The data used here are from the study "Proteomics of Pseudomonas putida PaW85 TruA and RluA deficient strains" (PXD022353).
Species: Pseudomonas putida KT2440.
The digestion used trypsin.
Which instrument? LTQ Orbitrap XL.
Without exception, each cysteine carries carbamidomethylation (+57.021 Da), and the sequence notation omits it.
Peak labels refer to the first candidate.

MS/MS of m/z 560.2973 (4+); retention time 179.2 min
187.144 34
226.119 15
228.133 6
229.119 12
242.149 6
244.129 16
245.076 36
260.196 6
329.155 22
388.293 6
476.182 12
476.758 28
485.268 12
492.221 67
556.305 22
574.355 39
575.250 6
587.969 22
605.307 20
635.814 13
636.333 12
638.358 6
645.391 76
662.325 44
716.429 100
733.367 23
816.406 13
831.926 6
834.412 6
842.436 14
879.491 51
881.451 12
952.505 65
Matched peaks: y2 260.196, y3 388.293, y5 574.355, y6 645.391, y7 716.429, y8 879.491, y11(2+) 635.814, b3 242.149, b5 485.268, b6 556.305, b7-NH3 636.333, int(ID) 229.119, int(DK) 244.129, int(DE) 245.076
Suggested sequence: AGIDKAPTTLDEFYAAADKLK
Probability: 0.99
Alternative assignments: n/a
Modified residues: none | Chemical formula: C101H160N24O33 | Monoisotopic mass: 2237.1580 Da | Precursor error: +1.0 ppm | Intensity explained: 49% | Backbone bonds with an ion: 10 of 20 | Source protein: Mannose/glucose ABC transporter, glucose-binding periplasmic protein (gtsA, Q88P38) | Position in protein: 160-180 | Protein's organism: Pseudomonas putida | Neutral mass: 2237.160 Da | Residues the ladder does not order: A1-I3, D4-K5, P7-L10, D11-F13, A17-D18, L20-K21